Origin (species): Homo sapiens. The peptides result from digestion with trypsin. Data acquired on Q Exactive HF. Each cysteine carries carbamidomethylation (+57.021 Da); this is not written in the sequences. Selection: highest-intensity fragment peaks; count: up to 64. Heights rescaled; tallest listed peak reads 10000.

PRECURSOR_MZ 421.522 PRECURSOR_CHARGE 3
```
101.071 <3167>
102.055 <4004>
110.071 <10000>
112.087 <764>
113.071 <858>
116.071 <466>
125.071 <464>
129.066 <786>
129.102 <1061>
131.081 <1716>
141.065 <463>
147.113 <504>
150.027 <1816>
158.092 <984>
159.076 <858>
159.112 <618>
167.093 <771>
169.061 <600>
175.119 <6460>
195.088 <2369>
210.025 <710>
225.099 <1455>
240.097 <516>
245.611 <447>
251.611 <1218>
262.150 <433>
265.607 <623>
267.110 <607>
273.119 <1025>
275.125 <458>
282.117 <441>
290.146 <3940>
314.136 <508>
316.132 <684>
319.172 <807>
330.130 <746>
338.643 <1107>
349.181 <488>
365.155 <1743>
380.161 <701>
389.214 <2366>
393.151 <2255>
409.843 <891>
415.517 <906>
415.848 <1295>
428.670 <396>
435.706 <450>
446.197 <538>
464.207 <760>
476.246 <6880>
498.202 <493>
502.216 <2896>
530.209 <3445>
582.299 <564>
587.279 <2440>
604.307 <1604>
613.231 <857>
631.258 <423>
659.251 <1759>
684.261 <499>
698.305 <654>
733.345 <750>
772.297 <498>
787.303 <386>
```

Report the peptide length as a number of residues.
11 residues in total.

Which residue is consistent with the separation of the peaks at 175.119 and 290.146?
gap=115.027; residue=aspartate (D); residue mass=115.027

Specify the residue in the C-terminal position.
The residue is arginine (R).

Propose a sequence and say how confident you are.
{"[Gln->pyro-Glu]-QGSHHEQSVDR": 0.99}

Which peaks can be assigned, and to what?
101.071: immonium Q; 102.055: immonium E; 110.071: immonium H; 112.087: immonium R-17; 141.065: a2; 158.092: y1-17; 169.061: b2; 175.119: y1; 225.099: int(SH); 265.607: b5^2; 267.110: int(HE); 273.119: y2-17; 275.125: int(HH); 282.117: int(GSH); 290.146: y2; 330.130: b6^2; 365.155: a4; 389.214: y3; 393.151: b4; 415.517: prec-18^3; 415.848: prec-17^3; 428.670: b8-18^2; 435.706: y7^2; 476.246: y4; 502.216: a5; 530.209: b5; 587.279: y5-17; 604.307: y5; 631.258: a6; 659.251: b6; 733.345: y6; 787.303: b7